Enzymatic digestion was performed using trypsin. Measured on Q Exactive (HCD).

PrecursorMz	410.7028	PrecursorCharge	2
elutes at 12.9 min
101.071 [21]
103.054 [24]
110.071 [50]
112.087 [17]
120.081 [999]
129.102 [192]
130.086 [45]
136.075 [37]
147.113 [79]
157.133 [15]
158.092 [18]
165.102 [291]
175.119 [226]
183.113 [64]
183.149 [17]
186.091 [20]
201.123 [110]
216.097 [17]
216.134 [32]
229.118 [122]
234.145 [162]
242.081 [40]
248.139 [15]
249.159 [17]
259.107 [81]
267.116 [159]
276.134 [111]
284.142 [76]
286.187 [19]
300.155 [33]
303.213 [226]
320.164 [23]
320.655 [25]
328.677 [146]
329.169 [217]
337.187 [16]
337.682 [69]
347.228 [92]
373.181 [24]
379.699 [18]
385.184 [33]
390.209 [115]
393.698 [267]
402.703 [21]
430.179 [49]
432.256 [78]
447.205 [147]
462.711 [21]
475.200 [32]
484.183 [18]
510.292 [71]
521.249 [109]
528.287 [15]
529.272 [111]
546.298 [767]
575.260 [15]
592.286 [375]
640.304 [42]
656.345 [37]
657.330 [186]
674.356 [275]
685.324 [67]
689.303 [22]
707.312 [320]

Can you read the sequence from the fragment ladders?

The neutral mass is 819.391 Da for the 2+ precursor at m/z 410.7028.

We read the y series from the C-terminus, starting from water plus a proton (19.018):
y1 175.119: +156.101 = R
y3 390.209: +215.090 = maybe N + T, or Q + S; order not shown
y4 521.249: +131.040 = M
y5 592.286: +71.037 = A
y6 707.312: +115.026 = D
The gap from the last y ion to the whole peptide (MH+) is 113.09, which corresponds to L/I

b series, N-terminal end first, starting from the mass of a proton (1.007):
b2 229.118: +228.111 = maybe D + L/I, or E + V, or M + P; order not shown
b3 300.155: +71.037 = A

Reading, N- to C-terminus: LDAM{215.090}R (unresolved stretches are given as masses). I and L are not distinguished.

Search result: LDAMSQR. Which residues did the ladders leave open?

Gap 215.090 -> SQ (215.091)
Calculated mass 819.391 Da; observed 819.391 Da.

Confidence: 99%
Explained peaks:
y5 592.29
y6 707.31
y1 175.12
b2 229.12
y3 390.21
a2 201.12
y4 521.25
b3 300.16
y3-NH3 373.18
y6-H2O 689.30
Q immonium 101.07
y1-NH3 158.09
R-NH3 immonium 112.09
y5-NH3 575.26